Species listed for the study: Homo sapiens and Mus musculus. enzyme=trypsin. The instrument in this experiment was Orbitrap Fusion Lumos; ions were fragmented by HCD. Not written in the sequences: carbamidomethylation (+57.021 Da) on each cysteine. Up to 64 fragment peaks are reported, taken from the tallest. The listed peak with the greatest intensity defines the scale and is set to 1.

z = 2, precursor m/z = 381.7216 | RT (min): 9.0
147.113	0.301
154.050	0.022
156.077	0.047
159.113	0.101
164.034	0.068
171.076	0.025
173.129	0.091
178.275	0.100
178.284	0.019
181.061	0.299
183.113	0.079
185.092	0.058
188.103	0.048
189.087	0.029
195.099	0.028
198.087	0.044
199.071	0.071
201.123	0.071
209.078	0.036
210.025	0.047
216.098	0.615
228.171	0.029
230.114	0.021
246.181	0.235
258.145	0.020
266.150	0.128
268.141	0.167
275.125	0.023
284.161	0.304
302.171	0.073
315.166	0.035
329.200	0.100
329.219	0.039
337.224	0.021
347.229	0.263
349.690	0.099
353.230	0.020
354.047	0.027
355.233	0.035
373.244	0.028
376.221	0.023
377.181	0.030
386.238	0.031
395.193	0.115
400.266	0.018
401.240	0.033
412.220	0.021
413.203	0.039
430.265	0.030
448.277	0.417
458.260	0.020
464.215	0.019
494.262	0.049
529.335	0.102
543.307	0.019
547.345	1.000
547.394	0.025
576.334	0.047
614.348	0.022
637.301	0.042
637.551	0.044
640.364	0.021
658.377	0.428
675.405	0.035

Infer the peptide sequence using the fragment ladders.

The neutral mass of the precursor (m/z 381.7216, 2+) is 761.429 Da.

y series from the C-terminal end, starting value H2O + H+ (19.018):
y1 147.113: +128.095 = K
y2 246.181: +99.068 = V
y3 347.229: +101.048 = T
y4 448.277: +101.048 = T
y5 547.345: +99.068 = V
y6 675.405: +128.060 = Q
Last y ion to whole peptide (MH+): 87.03 = S

b ions, from the N-terminus, starting at a proton (1.007):
b2 216.098: +215.091 = a gap, perhaps N + T, or Q + S
b3 315.166: +99.068 = V

Peptide match SQVTTVK; calc. mass 761.428 Da.

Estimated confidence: 0.99
Fragment matches: 147.11 is y1; 173.13 is internal-VT-CO; 183.11 is internal-VT-H2O; 188.10 is a2; 198.09 is b2-H2O; 199.07 is b2-NH3; 201.12 is internal-VT; 216.10 is b2; 228.17 is y2-H2O; 246.18 is y2; 284.16 is internal-VTT-H2O; 302.17 is internal-VTT; 315.17 is b3; 329.20 is y6-H2O 2+; 329.22 is y3-H2O; 347.23 is y3; 401.24 is internal-VTTV; 430.27 is y4-H2O; 448.28 is y4; 529.34 is y5-H2O; 547.35 is y5; 658.38 is y6-NH3; 675.41 is y6